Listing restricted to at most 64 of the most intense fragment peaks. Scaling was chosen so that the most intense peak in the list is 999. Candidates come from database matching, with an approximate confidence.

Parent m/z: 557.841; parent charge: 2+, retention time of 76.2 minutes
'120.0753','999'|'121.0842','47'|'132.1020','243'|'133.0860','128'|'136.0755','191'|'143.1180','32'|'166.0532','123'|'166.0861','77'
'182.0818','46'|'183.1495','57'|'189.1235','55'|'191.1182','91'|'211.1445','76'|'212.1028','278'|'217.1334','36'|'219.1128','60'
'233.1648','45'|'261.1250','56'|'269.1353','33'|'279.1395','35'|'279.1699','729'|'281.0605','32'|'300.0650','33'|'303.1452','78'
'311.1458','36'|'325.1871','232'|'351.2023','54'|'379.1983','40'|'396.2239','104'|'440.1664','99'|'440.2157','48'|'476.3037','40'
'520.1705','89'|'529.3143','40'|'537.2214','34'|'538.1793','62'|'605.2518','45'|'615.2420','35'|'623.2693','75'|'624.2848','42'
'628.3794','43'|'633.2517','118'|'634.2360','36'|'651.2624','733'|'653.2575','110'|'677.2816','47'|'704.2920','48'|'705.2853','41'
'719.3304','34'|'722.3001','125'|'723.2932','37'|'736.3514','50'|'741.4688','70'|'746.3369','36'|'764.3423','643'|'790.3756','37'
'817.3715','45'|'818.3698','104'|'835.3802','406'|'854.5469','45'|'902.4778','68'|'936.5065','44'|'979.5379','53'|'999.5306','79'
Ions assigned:
* 166.0861 = y1 +F
* 303.1452 = y2 +H
* 529.3143 = y4 +IL
* 628.3794 = y5 +V
* 741.4688 = y6 +L
* 854.5469 = y7 +L
* 476.3037 = y8^2+ +P
* 261.1250 = b2 +YP
* 136.0755 = imm(Y)
Proposed sequence: YPLLVILHF
Conf.: 0.90
Bonds covered: 7 of 8; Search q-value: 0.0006; From protein: Protein unc-50 homolog (UNC50, Q53HI1); Protein's organism: Homo sapiens; Measured neutral mass: 1113.667 Da; Order taken from the database: none

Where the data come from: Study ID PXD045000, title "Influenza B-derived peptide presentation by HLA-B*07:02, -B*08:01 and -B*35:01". Sampled organism(s): Homo sapiens. The sample: strain: C1R.B*35:01; material: B-lymphoblastoid cells; genotype: transfected with HLA-B*35:01; treatment: uninfected; extract: HLA class I peptides immunopurified with W6/32 antibody; fraction: pool 5. Which protease was used? None; the peptides were measured undigested. Analysis was carried out on Q Exactive.